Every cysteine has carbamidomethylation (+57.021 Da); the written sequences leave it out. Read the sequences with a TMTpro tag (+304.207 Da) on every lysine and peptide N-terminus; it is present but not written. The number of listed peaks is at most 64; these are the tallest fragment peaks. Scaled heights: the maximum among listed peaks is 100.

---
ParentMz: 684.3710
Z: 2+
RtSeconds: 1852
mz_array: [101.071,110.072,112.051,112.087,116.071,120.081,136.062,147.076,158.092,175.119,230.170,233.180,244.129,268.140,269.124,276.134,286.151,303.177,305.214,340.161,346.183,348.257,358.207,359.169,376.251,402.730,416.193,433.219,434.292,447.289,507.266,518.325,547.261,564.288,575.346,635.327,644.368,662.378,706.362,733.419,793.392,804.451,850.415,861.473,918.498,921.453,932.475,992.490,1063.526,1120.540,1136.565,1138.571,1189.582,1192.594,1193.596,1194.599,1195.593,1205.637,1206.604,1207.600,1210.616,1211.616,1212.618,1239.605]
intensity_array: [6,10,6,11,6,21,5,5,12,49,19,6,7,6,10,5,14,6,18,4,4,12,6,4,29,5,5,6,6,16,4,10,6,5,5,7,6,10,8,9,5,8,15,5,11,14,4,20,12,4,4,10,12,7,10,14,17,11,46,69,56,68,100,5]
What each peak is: y1 175.119, y2 303.177, y4 507.266, y5 564.288, y6 635.327, y7 706.362, y8 793.392, y9 850.415, y10 921.453, y11 992.490, b1 376.251, b2 447.289, b3 518.325, b4 575.346, b5 662.378, b6 733.419, b7 804.451, b8 861.473, b9 918.498, y1-NH3 158.092, y2-NH3 286.151, y3-NH3 433.219, y5-NH3 547.261, b5-H2O 644.368, a1 348.257, immonium Q 101.071, immonium R-NH3 112.087, immonium F 120.081, intact tag 305.214
Interpretation: AAAGSAAGGFQR
Confidence: 0.99
Modifications: only the fixed ones
Formula: C52[13C]7H95N17[15N]2O18
Theoretical neutral mass: 1366.7278 Da
Error: -0.3 ppm
Share of listed intensity explained: 38%
Cleavages seen: 11 of 11
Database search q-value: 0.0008
Measured neutral mass: 1366.727 Da
Order taken from the database: none

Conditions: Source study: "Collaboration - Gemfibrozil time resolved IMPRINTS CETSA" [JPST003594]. Species sampled: Homo sapiens. Protein cleavage by trypsin. Acquired on Q Exactive with HCD.